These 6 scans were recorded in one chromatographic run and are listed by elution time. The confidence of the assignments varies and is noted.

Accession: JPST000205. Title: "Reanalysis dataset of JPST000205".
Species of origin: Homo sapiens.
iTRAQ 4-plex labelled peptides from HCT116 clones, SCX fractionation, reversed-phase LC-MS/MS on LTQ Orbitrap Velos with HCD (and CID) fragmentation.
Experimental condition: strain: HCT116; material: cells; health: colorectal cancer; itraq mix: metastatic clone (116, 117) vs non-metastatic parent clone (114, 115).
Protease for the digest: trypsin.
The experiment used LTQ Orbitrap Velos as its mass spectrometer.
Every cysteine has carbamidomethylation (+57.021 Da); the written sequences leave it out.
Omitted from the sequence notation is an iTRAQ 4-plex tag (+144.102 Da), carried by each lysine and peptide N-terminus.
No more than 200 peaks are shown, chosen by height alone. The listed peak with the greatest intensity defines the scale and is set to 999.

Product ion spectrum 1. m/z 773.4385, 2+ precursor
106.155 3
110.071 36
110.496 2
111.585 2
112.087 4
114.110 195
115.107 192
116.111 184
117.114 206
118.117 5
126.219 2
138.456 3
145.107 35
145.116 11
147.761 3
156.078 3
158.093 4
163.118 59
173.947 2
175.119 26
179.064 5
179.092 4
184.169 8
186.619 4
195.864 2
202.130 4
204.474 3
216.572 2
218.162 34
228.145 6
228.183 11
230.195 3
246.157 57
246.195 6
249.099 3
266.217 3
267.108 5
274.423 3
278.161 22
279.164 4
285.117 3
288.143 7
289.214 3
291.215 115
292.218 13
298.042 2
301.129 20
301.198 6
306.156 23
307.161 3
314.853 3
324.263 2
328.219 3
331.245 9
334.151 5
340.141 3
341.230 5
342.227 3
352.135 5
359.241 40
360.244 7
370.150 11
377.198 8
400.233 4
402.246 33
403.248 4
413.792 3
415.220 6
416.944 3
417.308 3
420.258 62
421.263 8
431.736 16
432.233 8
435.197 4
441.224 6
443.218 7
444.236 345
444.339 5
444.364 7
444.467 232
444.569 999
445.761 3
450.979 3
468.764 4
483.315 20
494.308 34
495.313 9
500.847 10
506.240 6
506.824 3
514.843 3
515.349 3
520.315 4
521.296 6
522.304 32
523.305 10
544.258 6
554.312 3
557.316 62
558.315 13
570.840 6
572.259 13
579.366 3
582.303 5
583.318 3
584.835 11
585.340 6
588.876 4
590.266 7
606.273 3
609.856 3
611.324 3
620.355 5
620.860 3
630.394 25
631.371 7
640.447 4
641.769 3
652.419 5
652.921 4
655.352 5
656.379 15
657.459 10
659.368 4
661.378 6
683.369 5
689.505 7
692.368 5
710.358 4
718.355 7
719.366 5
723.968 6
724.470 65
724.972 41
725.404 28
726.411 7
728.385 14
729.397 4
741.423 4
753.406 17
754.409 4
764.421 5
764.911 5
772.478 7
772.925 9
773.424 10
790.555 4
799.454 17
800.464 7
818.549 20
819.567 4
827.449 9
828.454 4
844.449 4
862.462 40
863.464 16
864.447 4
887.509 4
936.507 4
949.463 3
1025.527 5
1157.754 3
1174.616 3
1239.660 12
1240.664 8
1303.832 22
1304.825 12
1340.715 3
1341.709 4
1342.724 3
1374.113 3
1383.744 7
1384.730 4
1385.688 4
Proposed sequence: not identified

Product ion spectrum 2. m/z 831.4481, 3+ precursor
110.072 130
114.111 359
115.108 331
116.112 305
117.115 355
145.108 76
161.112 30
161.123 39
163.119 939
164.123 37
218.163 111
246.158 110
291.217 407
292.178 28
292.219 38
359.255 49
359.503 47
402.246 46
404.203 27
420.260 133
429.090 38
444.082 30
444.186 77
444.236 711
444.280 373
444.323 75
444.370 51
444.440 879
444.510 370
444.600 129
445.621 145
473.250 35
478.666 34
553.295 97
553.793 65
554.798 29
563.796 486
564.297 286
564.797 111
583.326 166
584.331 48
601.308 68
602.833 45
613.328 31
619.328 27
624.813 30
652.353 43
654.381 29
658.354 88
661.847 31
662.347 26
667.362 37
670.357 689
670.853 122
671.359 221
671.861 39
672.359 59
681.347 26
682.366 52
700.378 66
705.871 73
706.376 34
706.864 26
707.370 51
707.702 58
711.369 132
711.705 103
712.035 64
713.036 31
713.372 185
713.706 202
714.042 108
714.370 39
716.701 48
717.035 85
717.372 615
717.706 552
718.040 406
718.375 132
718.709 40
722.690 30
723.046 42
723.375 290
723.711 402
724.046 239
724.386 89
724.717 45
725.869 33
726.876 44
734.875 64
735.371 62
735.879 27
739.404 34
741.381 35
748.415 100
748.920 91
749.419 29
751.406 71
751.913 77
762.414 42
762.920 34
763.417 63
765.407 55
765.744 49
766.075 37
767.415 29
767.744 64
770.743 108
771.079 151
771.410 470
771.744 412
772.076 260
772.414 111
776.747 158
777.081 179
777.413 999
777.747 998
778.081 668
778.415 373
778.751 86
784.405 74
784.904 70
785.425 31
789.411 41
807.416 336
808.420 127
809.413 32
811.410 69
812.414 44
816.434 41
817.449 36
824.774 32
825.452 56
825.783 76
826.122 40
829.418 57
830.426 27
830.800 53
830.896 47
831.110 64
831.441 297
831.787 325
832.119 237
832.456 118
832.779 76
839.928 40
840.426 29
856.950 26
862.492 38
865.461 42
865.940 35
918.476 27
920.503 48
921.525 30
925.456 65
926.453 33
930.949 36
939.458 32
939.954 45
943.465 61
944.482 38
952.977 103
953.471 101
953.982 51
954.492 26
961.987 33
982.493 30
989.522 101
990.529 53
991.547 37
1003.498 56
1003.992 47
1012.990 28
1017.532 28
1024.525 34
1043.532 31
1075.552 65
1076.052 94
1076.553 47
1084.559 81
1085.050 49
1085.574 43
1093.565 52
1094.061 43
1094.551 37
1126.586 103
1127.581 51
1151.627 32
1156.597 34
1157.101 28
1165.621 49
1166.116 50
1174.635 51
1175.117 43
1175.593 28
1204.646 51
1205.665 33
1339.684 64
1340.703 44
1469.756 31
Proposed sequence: none found

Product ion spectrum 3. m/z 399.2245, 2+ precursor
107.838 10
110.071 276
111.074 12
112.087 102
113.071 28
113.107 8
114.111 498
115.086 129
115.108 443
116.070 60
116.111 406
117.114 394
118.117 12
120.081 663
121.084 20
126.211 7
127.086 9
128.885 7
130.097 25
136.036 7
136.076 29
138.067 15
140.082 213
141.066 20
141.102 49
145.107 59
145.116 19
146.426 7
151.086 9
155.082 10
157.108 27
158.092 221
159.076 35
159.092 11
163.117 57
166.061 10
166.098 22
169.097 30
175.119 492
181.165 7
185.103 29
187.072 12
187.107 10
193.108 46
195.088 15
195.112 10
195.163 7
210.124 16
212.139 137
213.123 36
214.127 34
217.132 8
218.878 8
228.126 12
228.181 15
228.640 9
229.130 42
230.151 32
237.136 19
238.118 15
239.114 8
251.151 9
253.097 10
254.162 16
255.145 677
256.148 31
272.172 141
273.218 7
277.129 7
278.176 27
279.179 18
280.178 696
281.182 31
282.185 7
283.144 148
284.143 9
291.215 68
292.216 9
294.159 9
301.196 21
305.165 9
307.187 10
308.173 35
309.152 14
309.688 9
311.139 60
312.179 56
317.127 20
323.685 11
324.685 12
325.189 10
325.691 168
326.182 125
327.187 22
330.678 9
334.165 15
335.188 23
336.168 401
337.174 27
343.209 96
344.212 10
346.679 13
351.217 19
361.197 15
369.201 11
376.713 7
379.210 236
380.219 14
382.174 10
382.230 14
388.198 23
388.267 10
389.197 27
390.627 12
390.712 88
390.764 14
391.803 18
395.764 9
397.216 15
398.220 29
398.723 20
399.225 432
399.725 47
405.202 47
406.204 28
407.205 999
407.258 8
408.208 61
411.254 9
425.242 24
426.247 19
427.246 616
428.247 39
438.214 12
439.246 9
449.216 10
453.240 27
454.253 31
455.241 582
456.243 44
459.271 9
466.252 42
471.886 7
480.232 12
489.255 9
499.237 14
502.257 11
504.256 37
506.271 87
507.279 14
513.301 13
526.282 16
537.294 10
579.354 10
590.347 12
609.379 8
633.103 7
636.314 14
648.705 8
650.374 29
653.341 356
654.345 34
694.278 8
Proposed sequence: unknown

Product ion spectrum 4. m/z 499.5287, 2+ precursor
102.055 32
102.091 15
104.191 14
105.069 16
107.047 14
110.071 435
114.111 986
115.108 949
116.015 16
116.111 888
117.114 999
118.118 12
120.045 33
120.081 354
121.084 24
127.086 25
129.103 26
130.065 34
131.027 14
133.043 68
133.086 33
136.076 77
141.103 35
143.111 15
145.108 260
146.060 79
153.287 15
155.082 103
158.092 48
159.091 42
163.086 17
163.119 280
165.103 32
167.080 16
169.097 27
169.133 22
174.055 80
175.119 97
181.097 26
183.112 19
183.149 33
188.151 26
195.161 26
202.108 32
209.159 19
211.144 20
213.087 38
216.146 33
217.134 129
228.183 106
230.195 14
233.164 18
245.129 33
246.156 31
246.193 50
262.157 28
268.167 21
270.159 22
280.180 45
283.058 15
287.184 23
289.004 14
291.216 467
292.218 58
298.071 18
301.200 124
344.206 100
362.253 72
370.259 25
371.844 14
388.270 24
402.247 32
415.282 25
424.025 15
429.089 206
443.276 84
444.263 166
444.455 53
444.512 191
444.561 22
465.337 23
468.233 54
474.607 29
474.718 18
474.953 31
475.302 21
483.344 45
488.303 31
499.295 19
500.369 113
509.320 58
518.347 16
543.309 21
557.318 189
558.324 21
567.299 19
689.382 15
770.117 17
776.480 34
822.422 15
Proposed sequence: unidentified

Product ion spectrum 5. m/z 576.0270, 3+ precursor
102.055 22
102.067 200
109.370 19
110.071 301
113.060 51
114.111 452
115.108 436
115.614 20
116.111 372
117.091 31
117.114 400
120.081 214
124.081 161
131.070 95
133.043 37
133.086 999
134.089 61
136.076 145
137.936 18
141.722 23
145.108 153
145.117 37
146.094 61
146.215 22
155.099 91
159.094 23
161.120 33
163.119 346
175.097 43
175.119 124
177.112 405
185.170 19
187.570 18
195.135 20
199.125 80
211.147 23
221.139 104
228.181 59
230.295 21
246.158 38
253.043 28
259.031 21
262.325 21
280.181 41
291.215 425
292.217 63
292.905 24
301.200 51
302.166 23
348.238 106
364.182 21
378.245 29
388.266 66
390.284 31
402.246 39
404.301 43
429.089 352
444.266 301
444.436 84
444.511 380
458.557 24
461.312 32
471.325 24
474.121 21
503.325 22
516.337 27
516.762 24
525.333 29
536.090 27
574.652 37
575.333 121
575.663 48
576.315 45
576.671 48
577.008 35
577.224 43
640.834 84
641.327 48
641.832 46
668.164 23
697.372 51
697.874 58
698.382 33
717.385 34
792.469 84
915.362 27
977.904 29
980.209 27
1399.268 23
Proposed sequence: no confident match

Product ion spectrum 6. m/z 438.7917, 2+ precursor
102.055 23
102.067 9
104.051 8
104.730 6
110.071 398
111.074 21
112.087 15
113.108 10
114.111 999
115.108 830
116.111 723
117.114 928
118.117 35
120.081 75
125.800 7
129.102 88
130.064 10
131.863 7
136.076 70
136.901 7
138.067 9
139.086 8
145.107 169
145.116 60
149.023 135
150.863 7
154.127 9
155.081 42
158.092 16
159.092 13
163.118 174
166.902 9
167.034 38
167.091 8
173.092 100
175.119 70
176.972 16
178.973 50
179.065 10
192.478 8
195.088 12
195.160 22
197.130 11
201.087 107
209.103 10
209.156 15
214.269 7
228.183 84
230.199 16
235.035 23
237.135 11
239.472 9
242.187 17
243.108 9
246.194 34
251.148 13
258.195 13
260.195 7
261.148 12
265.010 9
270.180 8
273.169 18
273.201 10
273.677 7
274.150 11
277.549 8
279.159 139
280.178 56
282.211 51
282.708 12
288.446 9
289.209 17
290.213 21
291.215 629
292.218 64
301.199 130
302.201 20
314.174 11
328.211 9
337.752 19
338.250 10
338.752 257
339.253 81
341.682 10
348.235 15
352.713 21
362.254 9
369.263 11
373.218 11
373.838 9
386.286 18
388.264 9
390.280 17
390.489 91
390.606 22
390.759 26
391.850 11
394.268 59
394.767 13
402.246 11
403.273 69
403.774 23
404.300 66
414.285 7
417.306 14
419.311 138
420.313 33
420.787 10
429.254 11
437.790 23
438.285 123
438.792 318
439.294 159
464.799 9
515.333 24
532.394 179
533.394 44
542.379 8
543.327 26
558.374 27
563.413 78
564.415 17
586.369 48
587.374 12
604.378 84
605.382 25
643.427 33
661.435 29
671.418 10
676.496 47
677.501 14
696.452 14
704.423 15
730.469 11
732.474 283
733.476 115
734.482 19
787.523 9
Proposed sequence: no reliable match